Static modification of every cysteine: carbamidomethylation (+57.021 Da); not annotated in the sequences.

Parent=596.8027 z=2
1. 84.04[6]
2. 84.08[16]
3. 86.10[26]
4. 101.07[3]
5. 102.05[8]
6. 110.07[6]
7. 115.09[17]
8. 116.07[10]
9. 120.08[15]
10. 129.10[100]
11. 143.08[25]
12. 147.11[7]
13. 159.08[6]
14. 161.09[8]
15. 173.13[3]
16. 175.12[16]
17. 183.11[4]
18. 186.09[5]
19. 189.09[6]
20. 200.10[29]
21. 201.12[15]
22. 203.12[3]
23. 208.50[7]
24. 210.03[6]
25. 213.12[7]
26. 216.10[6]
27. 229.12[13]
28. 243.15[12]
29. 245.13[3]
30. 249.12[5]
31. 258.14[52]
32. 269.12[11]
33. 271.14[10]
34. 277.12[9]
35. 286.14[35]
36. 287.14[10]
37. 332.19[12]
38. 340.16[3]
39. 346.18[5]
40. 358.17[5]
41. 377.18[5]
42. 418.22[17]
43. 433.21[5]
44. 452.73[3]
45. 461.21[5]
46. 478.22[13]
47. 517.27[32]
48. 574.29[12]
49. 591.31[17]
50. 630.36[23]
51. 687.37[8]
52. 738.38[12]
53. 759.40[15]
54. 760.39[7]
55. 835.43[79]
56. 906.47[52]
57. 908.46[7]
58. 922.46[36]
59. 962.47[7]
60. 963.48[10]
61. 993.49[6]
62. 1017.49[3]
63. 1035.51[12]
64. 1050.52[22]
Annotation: y7+ 835.43, y8+ 922.46, b3+ 200.10, L/I immonium 86.10, b2+ 143.08, y10+ 1050.52, a2+ 115.09, y7++ 418.22, y5+ 591.31, y1+ 175.12, F immonium 120.08, y4+ 478.22, y6+ 738.38, a4+ 243.15, b4+ 271.14, y9+ 993.49, int GAS 216.10, y3+ 377.18, b5+ 358.17, y8-H2O++ 452.73, b5-H2O+ 340.16
Peptide call: AAGASPFLTSDR (confidence 99%)
Calculated monoisotopic mass: 1191.5884 Da; Mass error: +2.0 ppm; Matched intensity: 39%; Protein match: Aldo/keto reductase (RAM_26420, A0A9R0NZY6); Protein positions: 244-255; Organism: Amycolatopsis mediterranei; Observed mass: 1191.591 Da

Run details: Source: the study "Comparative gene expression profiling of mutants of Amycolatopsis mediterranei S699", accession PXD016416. The sample was taken from Amycolatopsis mediterranei S699. The sample: material: cells. Protease: trypsin. The mass spectrometer was Q Exactive.